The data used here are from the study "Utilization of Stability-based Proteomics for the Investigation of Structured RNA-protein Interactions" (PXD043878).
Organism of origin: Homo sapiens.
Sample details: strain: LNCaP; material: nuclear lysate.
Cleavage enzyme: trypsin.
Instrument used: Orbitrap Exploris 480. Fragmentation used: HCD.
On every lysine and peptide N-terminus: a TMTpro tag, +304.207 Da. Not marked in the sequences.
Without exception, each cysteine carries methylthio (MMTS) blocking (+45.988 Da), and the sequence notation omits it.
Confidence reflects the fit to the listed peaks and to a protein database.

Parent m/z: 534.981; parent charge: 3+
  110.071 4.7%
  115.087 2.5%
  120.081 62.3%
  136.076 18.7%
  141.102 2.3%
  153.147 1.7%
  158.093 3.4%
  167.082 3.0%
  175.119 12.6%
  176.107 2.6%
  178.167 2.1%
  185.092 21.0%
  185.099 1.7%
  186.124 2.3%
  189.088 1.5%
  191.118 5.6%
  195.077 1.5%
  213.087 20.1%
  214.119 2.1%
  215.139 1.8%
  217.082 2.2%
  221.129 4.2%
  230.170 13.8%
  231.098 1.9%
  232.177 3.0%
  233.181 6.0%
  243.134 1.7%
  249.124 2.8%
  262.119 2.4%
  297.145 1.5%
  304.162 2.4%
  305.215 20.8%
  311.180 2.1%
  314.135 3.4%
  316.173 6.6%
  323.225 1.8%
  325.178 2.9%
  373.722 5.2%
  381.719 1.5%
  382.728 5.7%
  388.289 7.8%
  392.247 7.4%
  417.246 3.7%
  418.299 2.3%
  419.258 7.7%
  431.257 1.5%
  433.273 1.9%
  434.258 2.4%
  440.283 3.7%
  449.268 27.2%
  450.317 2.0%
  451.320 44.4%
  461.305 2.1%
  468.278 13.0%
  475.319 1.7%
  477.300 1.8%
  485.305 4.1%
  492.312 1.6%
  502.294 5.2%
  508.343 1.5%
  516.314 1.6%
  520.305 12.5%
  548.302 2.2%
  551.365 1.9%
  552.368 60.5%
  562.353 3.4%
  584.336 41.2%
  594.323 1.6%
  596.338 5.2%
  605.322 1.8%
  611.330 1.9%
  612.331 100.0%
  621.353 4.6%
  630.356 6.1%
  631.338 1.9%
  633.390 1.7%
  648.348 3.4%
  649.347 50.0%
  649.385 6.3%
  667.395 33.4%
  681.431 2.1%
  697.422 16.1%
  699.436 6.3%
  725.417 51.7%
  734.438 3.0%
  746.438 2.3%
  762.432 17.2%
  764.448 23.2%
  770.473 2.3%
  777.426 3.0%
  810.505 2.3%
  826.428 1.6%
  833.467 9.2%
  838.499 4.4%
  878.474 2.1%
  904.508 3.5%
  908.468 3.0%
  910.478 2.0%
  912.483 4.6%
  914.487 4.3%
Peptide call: NTELAAFTK - confident
Bond coverage: 8 of 8; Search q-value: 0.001; Protein: Protein S100-A11 (S100A11, P31949); Species: Homo sapiens
Matched peaks: {"y1": 451.320, "y2": 552.368, "y3": 699.436, "y4": 770.473, "b1": 419.258, "b2": 520.305, "b3": 649.347, "b4": 762.432, "b5": 833.467, "b6": 904.508, "y3-H2O": 681.431, "y8-NH3++": 584.336, "b2-H2O": 502.294, "b3-H2O": 631.338, "a2": 492.312, "a3": 621.353, "a4": 734.438, "imm. F": 120.081, "intact tag": 305.215}
Probably co-isolated: SGYLLPDTK (3+), giving b2 449.268, b3 612.331, y3 667.395, b4 725.417, y4 764.448, b5 838.499